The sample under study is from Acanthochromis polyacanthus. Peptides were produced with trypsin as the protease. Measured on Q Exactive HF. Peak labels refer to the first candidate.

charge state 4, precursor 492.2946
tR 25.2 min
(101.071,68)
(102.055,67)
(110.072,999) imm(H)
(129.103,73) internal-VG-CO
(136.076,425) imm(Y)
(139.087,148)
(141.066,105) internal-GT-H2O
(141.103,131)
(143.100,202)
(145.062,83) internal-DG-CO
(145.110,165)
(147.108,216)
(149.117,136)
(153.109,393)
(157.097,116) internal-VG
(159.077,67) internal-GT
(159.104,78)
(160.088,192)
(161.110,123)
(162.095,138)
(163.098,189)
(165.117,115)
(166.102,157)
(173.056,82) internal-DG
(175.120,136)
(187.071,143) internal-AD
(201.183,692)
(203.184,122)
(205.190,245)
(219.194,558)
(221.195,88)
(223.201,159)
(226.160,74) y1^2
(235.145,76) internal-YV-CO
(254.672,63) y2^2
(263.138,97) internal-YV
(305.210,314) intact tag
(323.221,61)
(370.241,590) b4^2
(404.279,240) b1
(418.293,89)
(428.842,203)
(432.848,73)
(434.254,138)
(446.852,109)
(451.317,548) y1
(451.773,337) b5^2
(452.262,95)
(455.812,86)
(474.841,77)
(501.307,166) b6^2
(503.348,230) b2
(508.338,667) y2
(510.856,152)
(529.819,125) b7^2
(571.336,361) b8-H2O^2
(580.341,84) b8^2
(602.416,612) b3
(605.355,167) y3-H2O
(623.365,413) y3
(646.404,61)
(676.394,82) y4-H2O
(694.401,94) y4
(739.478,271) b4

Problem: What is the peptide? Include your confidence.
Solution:
1. [iTRAQ8plex]-VVVHYVGTLADGK[iTRAQ8plex] (confident)

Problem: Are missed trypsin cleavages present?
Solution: The peptide contains none.

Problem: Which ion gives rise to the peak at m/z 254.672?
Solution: m/z 254.672 is labelled y2^2, which refers to the last 2 residues (GK), charge 2+.